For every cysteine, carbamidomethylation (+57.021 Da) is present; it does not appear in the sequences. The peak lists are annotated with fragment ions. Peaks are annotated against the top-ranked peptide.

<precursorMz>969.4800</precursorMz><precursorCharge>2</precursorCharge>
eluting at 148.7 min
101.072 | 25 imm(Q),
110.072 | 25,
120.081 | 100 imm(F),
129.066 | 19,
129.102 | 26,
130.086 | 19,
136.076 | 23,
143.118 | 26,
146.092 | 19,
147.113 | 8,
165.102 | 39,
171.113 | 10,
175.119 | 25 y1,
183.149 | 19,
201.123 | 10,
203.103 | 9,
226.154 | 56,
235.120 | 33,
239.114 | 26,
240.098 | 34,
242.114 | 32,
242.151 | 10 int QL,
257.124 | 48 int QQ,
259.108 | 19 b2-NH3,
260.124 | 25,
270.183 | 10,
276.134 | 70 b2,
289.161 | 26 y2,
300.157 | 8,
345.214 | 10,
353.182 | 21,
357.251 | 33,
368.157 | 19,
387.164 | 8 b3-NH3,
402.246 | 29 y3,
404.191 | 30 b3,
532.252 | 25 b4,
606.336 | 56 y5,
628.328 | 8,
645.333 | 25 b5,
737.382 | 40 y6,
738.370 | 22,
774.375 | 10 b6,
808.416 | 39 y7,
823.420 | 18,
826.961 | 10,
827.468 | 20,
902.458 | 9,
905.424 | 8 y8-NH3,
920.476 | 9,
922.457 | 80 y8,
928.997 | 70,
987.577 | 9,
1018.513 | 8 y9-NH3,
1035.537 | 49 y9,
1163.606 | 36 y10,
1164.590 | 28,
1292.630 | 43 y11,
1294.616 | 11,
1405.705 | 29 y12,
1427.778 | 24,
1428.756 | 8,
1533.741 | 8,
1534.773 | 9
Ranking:
1. FQQQLEQLNAMGFLNR selected as M+1 (confidence 85%)
Mods: none
Elemental formula: C85H133N25O25S
Matched intensity: 51%
Cleavages seen: 13 of 15
Organism: Homo sapiens
Measured neutral mass: 1936.945 Da (M+1 peak)

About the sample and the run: Origin (species): Homo sapiens. Sample details: material: prostate tissue, FFPE radical prostatectomy; method: Super-SILAC spike-in standard, Q Exactive; extract: whole cell protein extract, FASP digest, SAX fractionation. Protein cleavage by trypsin. For these spectra the fragmentation method was HCD.